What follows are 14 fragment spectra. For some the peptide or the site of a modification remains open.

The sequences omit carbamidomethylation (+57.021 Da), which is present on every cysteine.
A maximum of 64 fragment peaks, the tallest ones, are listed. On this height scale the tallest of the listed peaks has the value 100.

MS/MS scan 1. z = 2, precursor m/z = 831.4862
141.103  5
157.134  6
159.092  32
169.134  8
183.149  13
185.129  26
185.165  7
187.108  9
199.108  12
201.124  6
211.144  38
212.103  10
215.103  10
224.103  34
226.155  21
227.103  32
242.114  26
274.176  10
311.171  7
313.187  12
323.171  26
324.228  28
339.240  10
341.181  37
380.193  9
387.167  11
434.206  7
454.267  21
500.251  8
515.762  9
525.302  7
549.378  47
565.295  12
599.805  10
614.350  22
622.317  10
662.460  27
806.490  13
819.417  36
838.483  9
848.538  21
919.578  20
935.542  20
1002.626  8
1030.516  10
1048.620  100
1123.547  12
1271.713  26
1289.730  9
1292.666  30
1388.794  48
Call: LPKPIIWAEPGSVIAA, 99%
Formula: C80H128N18O20
Error: +1.6 ppm
Bond coverage: 9 of 15
Explained peaks: 1048.620 is b9+, 1388.794 is b13+, 549.378 is b5+, 211.144 is b2+, 341.181 is int(PGSV), 224.103 is int(PGS-H2O), 159.092 is W immonium, 227.103 is int(EP), 324.228 is int(PII), 662.460 is b6+, 185.129 is int(IA), 242.114 is int(PGS), 1271.713 is b12-H2O+, 614.350 is y7+, 454.267 is int(PGSVI), 226.155 is int(PK), 848.538 is b7+, 919.578 is b8+, 183.149 is a2+, 199.108 is int(EP-CO), 387.167 is int(WAE), 339.240 is b3+, 274.176 is y3+, 1289.730 is b12+, 187.108 is int(SV), 500.251 is int(IWAE), 525.302 is int(PGSVIA), 157.134 is int(IA-CO)

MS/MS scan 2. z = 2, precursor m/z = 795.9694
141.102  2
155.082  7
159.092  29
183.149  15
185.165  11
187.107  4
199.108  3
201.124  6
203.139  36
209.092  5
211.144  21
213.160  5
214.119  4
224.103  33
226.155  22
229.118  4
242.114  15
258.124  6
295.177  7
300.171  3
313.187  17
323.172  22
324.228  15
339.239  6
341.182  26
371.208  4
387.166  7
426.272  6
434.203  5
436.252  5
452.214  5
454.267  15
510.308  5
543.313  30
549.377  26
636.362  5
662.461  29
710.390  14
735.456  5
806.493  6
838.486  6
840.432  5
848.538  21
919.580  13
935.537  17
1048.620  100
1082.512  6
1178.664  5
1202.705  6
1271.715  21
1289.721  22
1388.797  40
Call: LPKPIIWAEPGSVIA, 99%
Formula: C77H123N17O19
Error: +3.9 ppm
Bond coverage: 10 of 14
Explained peaks: 1048.620 is b9+, 1388.797 is b13+, 203.139 is y2+, 224.103 is int(PGS-H2O), 543.313 is y6+, 662.461 is b6+, 159.092 is W immonium, 341.182 is int(PGSV), 549.377 is b5+, 1289.721 is b12+, 226.155 is int(PK), 211.144 is b2+, 848.538 is b7+, 1271.715 is b12-H2O+, 242.114 is int(PGS), 454.267 is int(PGSVI), 183.149 is a2+, 324.228 is int(PII), 710.390 is int(PIIWAE), 919.580 is b8+, 185.165 is int(VI-CO), 387.166 is int(WAE), 155.082 is int(PG), 1202.705 is b11+, 258.124 is int(WA), 339.239 is b3+, 213.160 is int(VI), 735.456 is int(PKPIIW), 510.308 is int(PIIW), 636.362 is b12-H2O++, 371.208 is int(IWA), 187.107 is int(SV), 300.171 is int(IW)

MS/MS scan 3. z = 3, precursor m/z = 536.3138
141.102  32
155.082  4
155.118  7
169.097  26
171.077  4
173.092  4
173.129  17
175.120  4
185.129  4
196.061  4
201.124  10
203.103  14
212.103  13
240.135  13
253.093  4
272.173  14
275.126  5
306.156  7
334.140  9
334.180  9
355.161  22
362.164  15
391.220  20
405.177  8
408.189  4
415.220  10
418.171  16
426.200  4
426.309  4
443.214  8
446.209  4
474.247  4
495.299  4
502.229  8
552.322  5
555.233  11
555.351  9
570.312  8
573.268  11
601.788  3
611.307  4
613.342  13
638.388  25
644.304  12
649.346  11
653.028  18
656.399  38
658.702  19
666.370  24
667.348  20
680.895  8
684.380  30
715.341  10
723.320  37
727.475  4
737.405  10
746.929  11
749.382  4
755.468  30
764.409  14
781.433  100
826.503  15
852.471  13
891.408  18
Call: KLLAETVAPAVRGANP, 90%
Formula: C71H123N21O21
Error: -0.4 ppm
Bond coverage: 7 of 15
Species: Mus musculus
Explained peaks: 781.433 is y8+, 656.399 is b6+, 755.468 is b7+, 684.380 is y7+, 638.388 is b6-H2O+, 391.220 is y8++, 667.348 is y7-NH3+, 826.503 is b8+, 764.409 is y8-NH3+, 212.103 is y2-H2O+, 852.471 is y9+, 613.342 is y6+, 240.135 is int(APA), 415.220 is int(LAET), 555.351 is b5+, 334.180 is y7-NH3++, 426.309 is b4+, 727.475 is a7+

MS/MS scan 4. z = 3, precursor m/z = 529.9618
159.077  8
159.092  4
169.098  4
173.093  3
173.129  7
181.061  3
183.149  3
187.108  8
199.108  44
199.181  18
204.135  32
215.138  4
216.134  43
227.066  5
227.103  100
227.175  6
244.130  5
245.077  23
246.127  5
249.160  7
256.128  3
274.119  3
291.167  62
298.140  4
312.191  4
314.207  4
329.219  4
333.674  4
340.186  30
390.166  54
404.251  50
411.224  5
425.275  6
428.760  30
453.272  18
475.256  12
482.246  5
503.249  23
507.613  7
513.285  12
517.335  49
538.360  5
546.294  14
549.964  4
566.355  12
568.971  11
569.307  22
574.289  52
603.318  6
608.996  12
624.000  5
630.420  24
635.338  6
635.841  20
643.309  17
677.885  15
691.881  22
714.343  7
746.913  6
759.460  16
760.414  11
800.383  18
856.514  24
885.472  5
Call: GTPEYLAPEIILSKG, 99%
Formula: C73H118N16O23
Error: +5.0 ppm
Bond coverage: 9 of 14
Explained peaks: 291.167 is y3+, 390.166 is int(PEY), 574.289 is int(PEYLA), 404.251 is y4+, 517.335 is y5+, 204.135 is y2+, 428.760 is y8++, 340.186 is int(PEI), 856.514 is y8+, 630.420 is y6+, 503.249 is int(PEYL), 453.272 is int(PEII), 643.309 is b6-H2O+, 759.460 is y7+, 566.355 is int(PEIIL), 187.108 is y2-NH3+, 159.077 is b2+, 714.343 is b7-H2O+, 411.224 is int(LAPE), 314.207 is int(ILS), 329.219 is int(LSK), 298.140 is int(APE), 256.128 is b3+

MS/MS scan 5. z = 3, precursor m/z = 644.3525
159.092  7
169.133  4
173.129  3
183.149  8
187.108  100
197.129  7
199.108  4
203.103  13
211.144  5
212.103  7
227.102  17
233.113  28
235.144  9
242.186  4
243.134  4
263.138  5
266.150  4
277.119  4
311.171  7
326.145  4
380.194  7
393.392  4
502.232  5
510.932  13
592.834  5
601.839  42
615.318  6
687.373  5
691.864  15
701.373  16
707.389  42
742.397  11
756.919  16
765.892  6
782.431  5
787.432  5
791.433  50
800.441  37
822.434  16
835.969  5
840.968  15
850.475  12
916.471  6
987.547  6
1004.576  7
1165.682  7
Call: KLTGMAFRVPTPNVSVVD, 90%
Formula: C86H143N23O25S
Error: +0.5 ppm
Bond coverage: 8 of 17
Explained peaks: 187.108 is int(VS), 791.433 is b15-H2O++, 601.839 is b11++, 707.389 is b13++, 800.441 is b15++, 233.113 is y2+, 756.919 is b14++, 691.864 is y13-H2O++, 840.968 is b16-H2O++, 197.129 is int(VP), 212.103 is int(PN), 1004.576 is b9+, 311.171 is int(PNV), 987.547 is b9-NH3+, 592.834 is b11-H2O++, 266.150 is b5++, 169.133 is int(VP-CO), 199.108 is int(PT), 242.186 is b2+

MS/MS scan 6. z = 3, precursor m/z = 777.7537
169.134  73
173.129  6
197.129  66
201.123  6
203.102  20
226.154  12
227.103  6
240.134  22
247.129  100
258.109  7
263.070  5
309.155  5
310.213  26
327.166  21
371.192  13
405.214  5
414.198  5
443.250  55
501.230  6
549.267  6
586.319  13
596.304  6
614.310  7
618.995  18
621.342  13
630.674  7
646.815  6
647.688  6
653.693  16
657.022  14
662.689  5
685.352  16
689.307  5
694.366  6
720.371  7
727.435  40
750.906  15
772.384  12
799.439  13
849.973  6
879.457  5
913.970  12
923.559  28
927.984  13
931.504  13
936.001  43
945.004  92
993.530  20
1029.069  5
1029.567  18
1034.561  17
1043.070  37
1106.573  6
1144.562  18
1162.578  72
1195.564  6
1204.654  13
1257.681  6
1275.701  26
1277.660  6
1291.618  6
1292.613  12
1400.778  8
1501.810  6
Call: [-17.0265]-QKSSSIASFKDPKISTSLPVLD, 99%
Formula: C104H171N25O35
Error: +1.0 ppm
Bond coverage: 13 of 21
Species: Mus musculus
Explained peaks: 247.129 is y2+, 945.004 is b18++, 169.134 is int(PV-CO), 1162.578 is b11+, 197.129 is int(PV), 443.250 is y4+, 936.001 is b18-H2O++, 1043.070 is b20++, 310.213 is int(LPV), 240.134 is b2+, 327.166 is b3+, 993.530 is b19++, 1144.562 is b11-H2O+, 1034.561 is b20-NH3++, 685.352 is b7+, 750.906 is b14++, 586.319 is a6+, 772.384 is b8+, 226.154 is int(PK), 614.310 is b6+, 501.230 is b5+, 173.129 is int(SI-CO), 596.304 is b6-H2O+, 201.123 is int(SI), 694.366 is b13++, 879.457 is b17-H2O++, 414.198 is b4+, 309.155 is b3-H2O+

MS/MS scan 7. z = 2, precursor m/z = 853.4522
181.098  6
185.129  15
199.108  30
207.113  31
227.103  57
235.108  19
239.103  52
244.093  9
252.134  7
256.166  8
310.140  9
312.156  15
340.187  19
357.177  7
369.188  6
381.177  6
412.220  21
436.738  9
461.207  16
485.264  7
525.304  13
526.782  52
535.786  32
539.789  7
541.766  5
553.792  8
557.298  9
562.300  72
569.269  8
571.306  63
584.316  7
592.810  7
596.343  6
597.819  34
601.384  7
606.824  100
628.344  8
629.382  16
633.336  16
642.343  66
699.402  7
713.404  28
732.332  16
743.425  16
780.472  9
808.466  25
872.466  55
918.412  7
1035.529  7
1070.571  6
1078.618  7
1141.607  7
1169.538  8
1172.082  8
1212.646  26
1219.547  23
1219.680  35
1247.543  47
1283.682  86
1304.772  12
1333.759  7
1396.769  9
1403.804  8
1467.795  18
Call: VM[+15.9949]RIINEPTAAAIAYG, 99%
Formula: C75H124N20O23S
Error: +1.7 ppm
Bond coverage: 10 of 15
Species: Mus musculus
Explained peaks: 606.824 is b11++, 1283.682 is b12+, 562.300 is b10-H2O++, 642.343 is b12++, 571.306 is b10++, 227.103 is int(EP), 872.466 is b7+, 239.103 is y2+, 526.782 is b9-H2O++, 1219.680 is b12-CH4SO+, 597.819 is b11-H2O++, 535.786 is b9++, 207.113 is int(AY-CO), 199.108 is int(PT), 1212.646 is b11+, 808.466 is b7-CH4SO+, 412.220 is int(PTAAA), 235.108 is int(AY), 1467.795 is b14+, 633.336 is b12-H2O++, 743.425 is b6+, 629.382 is b5+, 185.129 is int(AI), 525.304 is int(PTAAAI), 310.140 is y3+, 244.093 is int(NE), 1396.769 is b13+, 256.166 is int(AAI), 1403.804 is b14-CH4SO+, 485.264 is b8++, 357.177 is int(INE), 601.384 is a5+, 1141.607 is b10+, 181.098 is int(PT-H2O), 1070.571 is b9+

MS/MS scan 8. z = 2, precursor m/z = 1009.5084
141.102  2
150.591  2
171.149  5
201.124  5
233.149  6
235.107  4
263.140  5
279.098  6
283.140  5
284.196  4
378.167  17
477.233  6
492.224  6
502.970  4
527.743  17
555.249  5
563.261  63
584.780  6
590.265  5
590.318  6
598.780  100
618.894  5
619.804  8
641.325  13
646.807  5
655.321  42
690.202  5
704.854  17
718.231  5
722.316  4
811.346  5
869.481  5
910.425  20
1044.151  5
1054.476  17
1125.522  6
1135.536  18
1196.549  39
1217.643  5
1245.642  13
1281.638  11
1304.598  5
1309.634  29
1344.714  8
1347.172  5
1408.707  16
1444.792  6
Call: APM[+15.9949]YYRGAQAAIVVYDIT, 90%
Formula: C92H140N22O27S
Error: +2.2 ppm
Bond coverage: 6 of 17
Explained peaks: 598.780 is b11++, 563.261 is b10++, 655.321 is b12++, 1196.549 is b11+, 1309.634 is b12+, 1054.476 is b9+, 378.167 is int(VYD), 704.854 is b13++, 527.743 is b9++, 1408.707 is b13+, 1245.642 is b12-CH4SO+, 1281.638 is a12+, 279.098 is int(YD), 233.149 is y2+, 477.233 is int(VVYD), 1125.522 is b10+, 646.807 is b12-NH3++, 263.140 is int(VY), 590.265 is b11-NH3++, 284.196 is int(AIV), 141.102 is a2+

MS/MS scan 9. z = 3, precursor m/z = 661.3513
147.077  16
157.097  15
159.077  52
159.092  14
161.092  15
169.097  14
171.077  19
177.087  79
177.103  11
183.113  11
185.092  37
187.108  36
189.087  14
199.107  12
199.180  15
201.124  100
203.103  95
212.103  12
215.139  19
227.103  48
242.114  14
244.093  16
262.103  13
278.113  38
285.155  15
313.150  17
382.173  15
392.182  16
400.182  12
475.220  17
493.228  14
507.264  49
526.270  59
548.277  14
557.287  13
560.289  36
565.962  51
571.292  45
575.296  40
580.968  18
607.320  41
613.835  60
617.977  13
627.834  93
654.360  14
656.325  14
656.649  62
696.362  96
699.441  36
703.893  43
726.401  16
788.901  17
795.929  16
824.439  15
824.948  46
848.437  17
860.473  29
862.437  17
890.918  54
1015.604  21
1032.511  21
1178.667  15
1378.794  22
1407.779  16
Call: DLYTAKGLFRAAVPSGASTG, 90%
Formula: C88H140N24O28
Error: +2.6 ppm
Bond coverage: 7 of 19
Explained peaks: 201.124 is a2+, 177.087 is y2+, 159.077 is y2-H2O+, 703.893 is b13++, 475.220 is b4-H2O+, 392.182 is b3+, 795.929 is b15++, 824.439 is b16++, 493.228 is b4+, 654.360 is b12++

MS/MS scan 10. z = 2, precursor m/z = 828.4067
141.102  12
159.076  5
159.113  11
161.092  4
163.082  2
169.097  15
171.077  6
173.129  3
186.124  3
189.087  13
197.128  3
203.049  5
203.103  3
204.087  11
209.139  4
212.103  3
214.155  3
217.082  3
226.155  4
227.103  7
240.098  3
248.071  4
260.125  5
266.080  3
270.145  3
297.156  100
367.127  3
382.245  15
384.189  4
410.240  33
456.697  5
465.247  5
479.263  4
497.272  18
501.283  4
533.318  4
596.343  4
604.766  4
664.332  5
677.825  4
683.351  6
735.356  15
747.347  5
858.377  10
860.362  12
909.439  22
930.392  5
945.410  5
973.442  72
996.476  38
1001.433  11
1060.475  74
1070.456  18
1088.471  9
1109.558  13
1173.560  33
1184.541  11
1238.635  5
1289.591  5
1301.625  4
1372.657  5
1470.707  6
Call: SVPAQISPEGRAAM[+15.9949]EP, 90%
Formula: C69H114N20O25S
Error: +0.2 ppm
Bond coverage: 7 of 15
Species: Mus musculus
Explained peaks: 297.156 is int(PAQ), 1060.475 is y10+, 973.442 is y9+, 996.476 is y10-CH4SO+, 1173.560 is y11+, 410.240 is int(PAQI), 909.439 is y9-CH4SO+, 497.272 is int(PAQIS), 735.356 is y14++, 169.097 is b2-H2O+, 1109.558 is y11-CH4SO+, 159.113 is a2+, 858.377 is y8-H2O+, 227.103 is y2-H2O+, 683.351 is y7-CH4SO+, 465.247 is b5-H2O+, 1372.657 is y13+, 747.347 is y7+, 1301.625 is y12+, 677.825 is y13-H2O++, 596.343 is b6+

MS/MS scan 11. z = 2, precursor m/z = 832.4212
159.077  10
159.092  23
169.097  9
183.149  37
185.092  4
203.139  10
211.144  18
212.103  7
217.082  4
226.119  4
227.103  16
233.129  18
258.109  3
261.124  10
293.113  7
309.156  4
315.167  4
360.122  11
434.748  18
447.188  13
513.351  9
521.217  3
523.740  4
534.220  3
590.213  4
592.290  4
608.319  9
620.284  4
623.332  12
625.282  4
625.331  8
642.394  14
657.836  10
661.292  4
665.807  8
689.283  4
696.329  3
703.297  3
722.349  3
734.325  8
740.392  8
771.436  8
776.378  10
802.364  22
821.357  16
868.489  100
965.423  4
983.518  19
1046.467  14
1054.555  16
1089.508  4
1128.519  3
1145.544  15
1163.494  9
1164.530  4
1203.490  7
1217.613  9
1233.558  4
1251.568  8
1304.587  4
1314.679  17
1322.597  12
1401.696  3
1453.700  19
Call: unassigned

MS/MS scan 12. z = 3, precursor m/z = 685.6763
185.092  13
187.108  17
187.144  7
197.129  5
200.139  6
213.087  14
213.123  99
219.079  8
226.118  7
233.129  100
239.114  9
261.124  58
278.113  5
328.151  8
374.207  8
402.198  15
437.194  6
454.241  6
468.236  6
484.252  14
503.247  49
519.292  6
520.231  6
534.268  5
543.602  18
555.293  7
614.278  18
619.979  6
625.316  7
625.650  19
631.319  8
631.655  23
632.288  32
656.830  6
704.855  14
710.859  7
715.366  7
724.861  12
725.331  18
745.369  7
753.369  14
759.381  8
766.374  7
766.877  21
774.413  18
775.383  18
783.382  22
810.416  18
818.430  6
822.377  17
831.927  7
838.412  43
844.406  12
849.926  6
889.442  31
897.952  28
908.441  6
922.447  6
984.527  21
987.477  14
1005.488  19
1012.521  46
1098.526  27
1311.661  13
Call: M[+15.9949]ATKYNIPYIETSAKDPP, 99%
Formula: C92H143N21O30S
Error: +2.0 ppm
Bond coverage: 9 of 17
Species: Mus musculus
Explained peaks: 213.123 is y2+, 503.247 is int(PYIE), 838.412 is b7+, 1098.526 is b9+, 810.416 is a7+, 725.331 is b6+, 774.413 is b7-CH4SO+, 402.198 is int(SAKD), 844.406 is y8+, 219.079 is b2+, 374.207 is int(IPY), 328.151 is y3+, 715.366 is y7+, 519.292 is int(KYNI), 468.236 is b8++

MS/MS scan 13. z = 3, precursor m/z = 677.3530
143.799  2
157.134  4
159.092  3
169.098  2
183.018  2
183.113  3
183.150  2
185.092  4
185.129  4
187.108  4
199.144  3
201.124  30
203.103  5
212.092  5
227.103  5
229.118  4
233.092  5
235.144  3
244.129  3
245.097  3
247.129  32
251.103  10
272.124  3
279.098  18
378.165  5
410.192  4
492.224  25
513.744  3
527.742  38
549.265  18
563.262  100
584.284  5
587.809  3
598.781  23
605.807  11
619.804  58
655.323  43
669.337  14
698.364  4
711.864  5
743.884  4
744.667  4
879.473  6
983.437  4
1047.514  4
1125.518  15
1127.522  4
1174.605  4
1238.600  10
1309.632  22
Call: LAPM[+15.9949]YYRGAQAAIVVYDI, 90%
Formula: C94H144N22O26S
Error: +1.4 ppm
Bond coverage: 7 of 17
Explained peaks: 619.804 is b11++, 655.323 is b12++, 247.129 is y2+, 1309.632 is b12+, 1238.600 is b11+, 378.165 is int(VYD), 711.864 is b13++, 584.284 is b10++, 157.134 is a2+, 1174.605 is b11-CH4SO+, 185.129 is b2+, 229.118 is y2-H2O+, 410.192 is y3+

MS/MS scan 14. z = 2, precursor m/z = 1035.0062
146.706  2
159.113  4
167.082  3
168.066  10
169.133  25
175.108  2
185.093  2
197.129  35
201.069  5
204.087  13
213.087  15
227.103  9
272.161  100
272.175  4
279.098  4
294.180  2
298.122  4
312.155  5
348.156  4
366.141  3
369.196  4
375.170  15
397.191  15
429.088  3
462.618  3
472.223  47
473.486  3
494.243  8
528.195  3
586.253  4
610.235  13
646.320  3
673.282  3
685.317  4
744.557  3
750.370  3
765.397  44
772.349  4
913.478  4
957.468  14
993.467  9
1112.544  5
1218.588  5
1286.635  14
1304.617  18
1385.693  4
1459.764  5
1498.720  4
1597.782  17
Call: VPDPEFSGKPYSPPVPCPV, 98%
Formula: C96H141N21O28S
Error: +0.1 ppm
Bond coverage: 9 of 18
Species: Mus musculus
Explained peaks: 472.223 is y4+, 765.397 is y7+, 197.129 is b2+, 169.133 is a2+, 1304.617 is b12+, 1597.782 is b15+, 213.087 is int(PD), 375.170 is y3+, 957.468 is b9+, 227.103 is int(PE), 312.155 is b3+, 1112.544 is y10+, 685.317 is b6+, 586.253 is int(PDPEF), 772.349 is b7+, 348.156 is int(PYS), 1498.720 is b14+, 646.320 is int(PEFSGK), 673.282 is int(PDPEFS), 167.082 is int(SP-H2O), 185.093 is int(SP), 294.180 is int(PPV)

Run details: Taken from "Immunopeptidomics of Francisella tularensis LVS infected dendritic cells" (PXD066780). The peptides were not produced by a protease digestion step. Instrument used: Q Exactive.